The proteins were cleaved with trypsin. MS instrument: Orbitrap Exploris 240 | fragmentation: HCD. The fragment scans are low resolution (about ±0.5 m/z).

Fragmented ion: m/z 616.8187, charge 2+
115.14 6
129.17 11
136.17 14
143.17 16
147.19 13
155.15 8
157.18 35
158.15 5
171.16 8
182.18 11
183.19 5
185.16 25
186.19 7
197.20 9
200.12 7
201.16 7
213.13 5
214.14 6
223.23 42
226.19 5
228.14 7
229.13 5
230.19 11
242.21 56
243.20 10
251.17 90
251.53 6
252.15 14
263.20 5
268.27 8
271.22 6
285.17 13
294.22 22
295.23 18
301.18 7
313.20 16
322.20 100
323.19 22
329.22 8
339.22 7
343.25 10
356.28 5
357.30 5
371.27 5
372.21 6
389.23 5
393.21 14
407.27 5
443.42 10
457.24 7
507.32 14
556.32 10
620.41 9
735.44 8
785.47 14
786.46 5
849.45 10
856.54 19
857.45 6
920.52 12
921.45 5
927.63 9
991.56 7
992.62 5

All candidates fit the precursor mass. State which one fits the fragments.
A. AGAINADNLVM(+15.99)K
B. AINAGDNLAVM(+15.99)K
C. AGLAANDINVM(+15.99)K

The answer is C.

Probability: 0.99
Ions assigned: b2 (129.17), y1 (147.19), a3 (214.14), b3 (242.21), a4 (285.17), y2 (294.22), b4 (313.20), a5 (356.28), y3 (393.21), y4 (507.32), y5 (620.41), y6 (735.44), y7 (849.45), y8 (920.52), y9 (991.56), y9 M+1 (992.62)